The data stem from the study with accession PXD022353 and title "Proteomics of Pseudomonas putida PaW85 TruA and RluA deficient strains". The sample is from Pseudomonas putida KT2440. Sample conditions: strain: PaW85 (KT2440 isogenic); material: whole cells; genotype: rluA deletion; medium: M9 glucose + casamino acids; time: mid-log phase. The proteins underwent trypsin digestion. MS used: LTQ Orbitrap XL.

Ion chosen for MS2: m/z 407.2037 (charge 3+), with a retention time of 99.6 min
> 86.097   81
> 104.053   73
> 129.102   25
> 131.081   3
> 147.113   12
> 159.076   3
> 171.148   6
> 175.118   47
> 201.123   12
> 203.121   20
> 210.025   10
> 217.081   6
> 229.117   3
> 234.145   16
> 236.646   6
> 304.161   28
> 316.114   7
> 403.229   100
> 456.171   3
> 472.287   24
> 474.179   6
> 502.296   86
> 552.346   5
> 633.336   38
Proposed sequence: ASEEGIMVVER
How sure: 99%
Elemental formula: C50H86N14O19S
Precursor error: -1.8 ppm
Share of listed intensity explained: 80%
Stretches of unproven order: A1-S2, E3-G5
Annotation: 86.097 (immonium L/I), 104.053 (immonium M), 131.081 (a_2), 159.076 (b_2), 175.118 (y_1), 201.123 (int(VE-28)), 217.081 (int(SE)), 229.117 (int(VE)), 304.161 (y_2), 316.114 (int(EEG)), 403.229 (y_3), 456.171 (b_5-18), 474.179 (b_5), 502.296 (y_4), 633.336 (y_5)